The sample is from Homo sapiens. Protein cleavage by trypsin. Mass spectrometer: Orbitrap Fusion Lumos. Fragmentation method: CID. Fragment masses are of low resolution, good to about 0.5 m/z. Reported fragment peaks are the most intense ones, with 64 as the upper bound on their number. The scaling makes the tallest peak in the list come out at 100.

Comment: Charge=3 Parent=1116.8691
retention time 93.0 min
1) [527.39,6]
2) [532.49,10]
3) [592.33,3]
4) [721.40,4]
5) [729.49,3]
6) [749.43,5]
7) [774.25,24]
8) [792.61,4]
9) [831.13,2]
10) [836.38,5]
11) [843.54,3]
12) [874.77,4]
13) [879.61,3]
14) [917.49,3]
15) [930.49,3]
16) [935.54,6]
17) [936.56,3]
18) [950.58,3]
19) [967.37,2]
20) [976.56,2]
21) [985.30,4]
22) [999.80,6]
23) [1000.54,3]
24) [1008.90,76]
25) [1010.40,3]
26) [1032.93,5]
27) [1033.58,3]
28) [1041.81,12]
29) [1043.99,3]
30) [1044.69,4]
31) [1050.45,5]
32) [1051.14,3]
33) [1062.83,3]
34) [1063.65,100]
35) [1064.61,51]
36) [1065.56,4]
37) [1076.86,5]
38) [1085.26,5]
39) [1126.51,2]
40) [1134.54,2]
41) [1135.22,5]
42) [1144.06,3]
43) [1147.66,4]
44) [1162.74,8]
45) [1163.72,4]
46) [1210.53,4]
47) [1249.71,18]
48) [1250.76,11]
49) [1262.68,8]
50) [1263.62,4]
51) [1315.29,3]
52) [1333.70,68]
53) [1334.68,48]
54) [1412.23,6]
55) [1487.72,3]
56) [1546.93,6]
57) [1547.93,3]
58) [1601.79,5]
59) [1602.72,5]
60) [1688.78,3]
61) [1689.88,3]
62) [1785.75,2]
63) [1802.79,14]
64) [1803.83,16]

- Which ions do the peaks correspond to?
  721.40 -> y4 | 879.61 -> y6 +SA | 1063.65 -> y8 +PS | 532.49 -> y8^2+ | 1162.74 -> y9 +V | 1249.71 -> y10 +S | 1546.93 -> y13 +PSL | 774.25 -> y13^2+ | 831.13 -> y14^2+ +N | 874.77 -> y15^2+ +S | 1008.90 -> y18^2+ +PGN | 527.39 -> b3 +[TMT6plex]-SPI | 729.49 -> b5 +SD | 843.54 -> b6 +N | 930.49 -> b7 +S | 1147.66 -> b9 +GC[Carbamidomethyl] | 1262.68 -> b10 +D | 1333.70 -> b11 +A | 1487.72 -> b13 +PG | 1601.79 -> b14 +N | 1688.78 -> b15 +S | 1802.79 -> b16 +N | 950.58 -> b17^2+ +P | 1041.81 -> b19-18^2+ | 1064.61 -> y8 isotope | 1163.72 -> y9 isotope | 1250.76 -> y10 isotope | 1263.62 -> b10 isotope | 1334.68 -> b11 isotope | 1547.93 -> y13 isotope | 1602.72 -> b14 isotope | 1689.88 -> b15 isotope | 1803.83 -> b16 isotope

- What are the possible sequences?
  [TMT6plex]-SPISDNSGC[Carbamidomethyl]DAPGNSNPSLSVPSSAESEK[TMT6plex]
Match probability: 99%

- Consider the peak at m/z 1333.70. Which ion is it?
  That peak, m/z 1333.70, is b11: the first 11 residues (SPISDNSGCDA), charge 1+.

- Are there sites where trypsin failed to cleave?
  No, none.

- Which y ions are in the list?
  y4, y6, y8, y9, y10, y13, y14, y15 and y18.